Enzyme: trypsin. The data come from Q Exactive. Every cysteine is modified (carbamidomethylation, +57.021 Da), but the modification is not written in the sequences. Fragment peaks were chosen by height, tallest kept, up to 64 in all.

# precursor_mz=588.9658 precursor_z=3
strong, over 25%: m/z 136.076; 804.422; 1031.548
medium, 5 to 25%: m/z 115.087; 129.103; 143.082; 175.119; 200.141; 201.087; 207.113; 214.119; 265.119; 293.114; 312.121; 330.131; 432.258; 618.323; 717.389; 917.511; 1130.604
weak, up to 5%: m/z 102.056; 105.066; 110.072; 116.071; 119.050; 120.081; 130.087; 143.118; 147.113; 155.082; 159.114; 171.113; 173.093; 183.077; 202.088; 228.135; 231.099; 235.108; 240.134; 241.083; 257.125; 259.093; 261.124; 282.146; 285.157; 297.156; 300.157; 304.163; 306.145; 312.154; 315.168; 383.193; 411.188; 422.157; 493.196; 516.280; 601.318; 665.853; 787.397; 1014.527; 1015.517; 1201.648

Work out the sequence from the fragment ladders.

A neutral mass of 1763.876 Da follows from the precursor at m/z 588.9658 with charge 3+.

y ladder, read from the C-terminal end, beginning with water plus a proton (19.018):
y1 175.119: +156.101 = R
y2 304.163: +129.044 = E
y3 432.258: +128.095 = K
y(n) 618.323: +186.065 = a gap, perhaps W, or A + D, or E + G
y(n) 717.389: +99.066 = V
y(n) 804.422: +87.033 = S
y(n) 917.511: +113.089 = L/I
y(n) 1031.548: +114.037 = N
y(n) 1201.648: +170.100 = a gap, perhaps A + V, or G + L/I
From the final y ion to the whole peptide (MH+): 563.23 = residues not identified by this step

The b series is read from the N-terminus and starts from a proton (1.007):
b2 143.082: +142.075 = tentatively A + A
b3 306.145: +163.063 = Y

Joining the ladders at b 306.145 and y 1201.648: 258.10 = tentatively E + E

These singly charged ions give only part of the sequence: [142.075]Y[258.10][170.100]NLSV[186.065]KER. L = Leu or Ile.

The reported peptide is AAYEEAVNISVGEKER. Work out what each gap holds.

AA accounts for the 142.075 gap (calc. 142.074).
EE accounts for the 258.10 gap (calc. 258.085).
AV accounts for the 170.100 gap (calc. 170.106).
GE accounts for the 186.065 gap (calc. 186.064).
Peptide mass: 1763.869 Da (calculated).

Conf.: secure, 99%
Fragment matches: 136.076 immonium Y | 804.422 y_7 | 1031.548 y_9 | 618.323 y_5 | 265.119 int(YE-CO) | 115.087 a_2 | 917.511 y_8 | 293.114 int(YE) | 717.389 y_6 | 175.119 y_1 | 201.087 int(EA) | 143.082 b_2 | 214.119 int(VN) | 207.113 int(AY-CO) | 200.141 int(NI-CO) | 330.131 int(EEA) | 312.121 int(EEA-H2O) | 432.258 y_3 | 259.093 int(EE) | 143.118 int(AV-CO) | 285.157 int(AVN) | 516.280 y_9++ | 102.056 immonium E | 1014.527 y_9-NH3 | 173.093 int(EA-CO) | 241.083 int(EE-H2O) | 422.157 int(YEE) | 787.397 y_7-NH3 | 1201.648 y_11 | 228.135 int(NI) | 306.145 b_3 | 231.099 int(EE-CO) | 235.108 int(AY) | 493.196 int(AYEE) | 171.113 int(AV) | 300.157 int(EAV) | 282.146 int(EAV-H2O) | 304.163 y_2 | 297.156 int(NIS-H2O) | 315.168 int(NIS) | 183.077 int(EA-H2O) | 665.853 y_12++